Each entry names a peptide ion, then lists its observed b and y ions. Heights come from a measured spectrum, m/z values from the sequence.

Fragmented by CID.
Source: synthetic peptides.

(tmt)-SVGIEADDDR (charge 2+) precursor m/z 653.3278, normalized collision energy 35
- 290.146[59] [y2]
- 317.202[7] [b1]
- 405.173[22] [y3]
- 416.271[8] [b2]
- 417.185[3] [y7++]
- 473.292[7] [b3]
- 520.200[4] [y4]
- 586.376[21] [b4]
- 591.237[24] [y5]
- 715.419[34] [b5]
- 720.279[8] [y6]
- 786.456[8] [b6]
- 833.364[3] [y7]
- 890.385[9] [y8]
- 901.483[50] [b7]
- 989.453[6] [y9]
- 1016.510[100] [b8]
- 1131.537[30] [b9]

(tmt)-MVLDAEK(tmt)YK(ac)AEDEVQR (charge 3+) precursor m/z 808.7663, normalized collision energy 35
- 303.178[2] [y2]
- 361.211[11] [b1]
- 402.246[8] [y3]
- 460.279[11] [b2]
- 531.289[37] [y4]
- 573.363[8] [b3]
- 590.286[1] [y9++]
- 623.367[16] [b7++]
- 646.315[13] [y5]
- 688.390[54] [b4]
- 704.899[13] [b8++]
- 759.427[7] [b5]
- 768.915[14] [y10++]
- 775.358[8] [y6]
- 789.952[14] [b9++]
- 825.470[13] [b10++]
- 833.436[3] [y11++]
- 846.395[11] [y7]
- 868.954[100] [y12++]
- 888.470[8] [b6]
- 889.992[14] [b11++]
- 926.468[12] [y13++]
- 947.505[68] [b12++]
- 983.010[14] [y14++]
- 1012.027[27] [b13++]
- 1016.501[9] [y8]
- 1032.544[17] [y15++]
- 1061.561[10] [b14++]
- 1125.590[10] [b15++]
- 1179.564[6] [y9]
- 1245.728[2] [b7]
- 1736.902[2] [y12]

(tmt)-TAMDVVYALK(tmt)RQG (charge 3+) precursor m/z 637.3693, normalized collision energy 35
- 331.218[10] [b1]
- 359.232[2] [y4++]
- 360.199[6] [y3]
- 402.255[11] [b2]
- 415.774[3] [y5++]
- 451.293[11] [y6++]
- 533.295[27] [b3]
- 582.359[13] [y8++]
- 648.322[100] [b4]
- 689.406[13] [y10++]
- 717.457[13] [y4]
- 747.391[48] [b5]
- 754.926[29] [y11++]
- 775.954[40] [b10++]
- 790.445[44] [y12++]
- 830.541[15] [y5]
- 846.459[53] [b6]
- 854.005[3] [b11++]
- 901.578[13] [y6]
- 1009.523[8] [b7]
- 1064.641[11] [y7]
- 1080.560[5] [b8]
- 1163.710[3] [y8]
- 1193.644[2] [b9]

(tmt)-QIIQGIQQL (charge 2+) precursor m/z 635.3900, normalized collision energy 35
- 260.160[10] [y2]
- 358.229[2] [b1]
- 388.219[29] [y3]
- 471.313[10] [b2]
- 501.303[1] [y4]
- 558.325[13] [y5]
- 584.397[35] [b3]
- 686.383[25] [y6]
- 712.456[25] [b4]
- 769.477[7] [b5]
- 799.467[8] [y7]
- 882.561[100] [b6]
- 912.551[1] [y8]
- 1010.620[35] [b7]

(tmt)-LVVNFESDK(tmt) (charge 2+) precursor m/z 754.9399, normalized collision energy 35
- 343.254[56] [b1]
- 376.276[100] [y1]
- 442.323[66] [b2]
- 491.303[9] [y2]
- 541.391[44] [b3]
- 578.335[41] [y3]
- 655.434[36] [b4]
- 707.377[28] [y4]
- 802.502[21] [b5]
- 854.446[28] [y5]
- 931.545[39] [b6]
- 968.489[65] [y6]
- 1018.577[8] [b7]
- 1067.557[77] [y7]
- 1133.604[98] [b8]
- 1166.625[52] [y8]

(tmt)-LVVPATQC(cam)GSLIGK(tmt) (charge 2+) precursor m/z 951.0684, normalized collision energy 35
- 343.254[17] [b1]
- 376.276[3] [y1]
- 433.297[13] [y2]
- 442.323[40] [b2]
- 541.391[56] [b3]
- 546.381[6] [y3]
- 659.465[3] [y4]
- 709.481[4] [b5]
- 746.497[2] [y5]
- 803.519[6] [y6]
- 810.529[4] [b6]
- 938.587[2] [b7]
- 963.549[7] [y7]
- 1091.608[5] [y8]
- 1098.618[2] [b8]
- 1192.656[7] [y9]
- 1242.671[2] [b10]
- 1263.693[3] [y10]
- 1355.755[4] [b11]
- 1360.746[100] [y11]
- 1459.814[18] [y12]
- 1468.839[9] [b12]
- 1525.861[2] [b13]
- 1558.882[9] [y13]

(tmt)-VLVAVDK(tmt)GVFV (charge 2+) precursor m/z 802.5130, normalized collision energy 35
- 329.239[13] [b1]
- 442.323[23] [b2]
- 541.391[23] [b3]
- 581.855[2] [y9++]
- 592.394[21] [b7++]
- 612.428[20] [b4]
- 620.905[35] [b8++]
- 638.397[4] [y10++]
- 670.439[100] [b9++]
- 711.497[14] [b5]
- 743.974[100] [b10++]
- 778.502[41] [y5]
- 826.524[29] [b6]
- 893.529[11] [y6]
- 992.598[12] [y7]
- 1063.635[23] [y8]
- 1162.703[10] [y9]
- 1183.781[1] [b7]
- 1275.787[13] [y10]

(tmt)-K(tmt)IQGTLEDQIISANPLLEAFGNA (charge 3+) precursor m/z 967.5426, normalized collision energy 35
- 408.188[2] [y4]
- 414.789[1] [b3++]
- 479.225[1] [y5]
- 550.366[6] [b6++]
- 587.428[2] [b1]
- 608.267[2] [y6]
- 614.887[4] [b7++]
- 672.400[6] [b8++]
- 721.352[3] [y7]
- 736.430[10] [b9++]
- 792.972[23] [b10++]
- 834.436[1] [y8]
- 849.514[100] [b11++]
- 885.592[2] [b4]
- 893.030[13] [b12++]
- 928.548[32] [b13++]
- 931.488[8] [y9]
- 985.570[44] [b14++]
- 986.640[11] [b5]
- 1045.531[10] [y10]
- 1090.638[17] [b16++]
- 1116.568[3] [y11]
- 1147.180[20] [b17++]
- 1203.600[18] [y12]
- 1211.702[21] [b18++]
- 1228.767[1] [b7]
- 1247.220[19] [b19++]
- 1316.684[6] [y13]
- 1320.754[4] [b20++]
- 1349.265[2] [b21++]
- 1406.286[2] [b22++]
- 1429.769[1] [y14]
- 1557.827[1] [y15]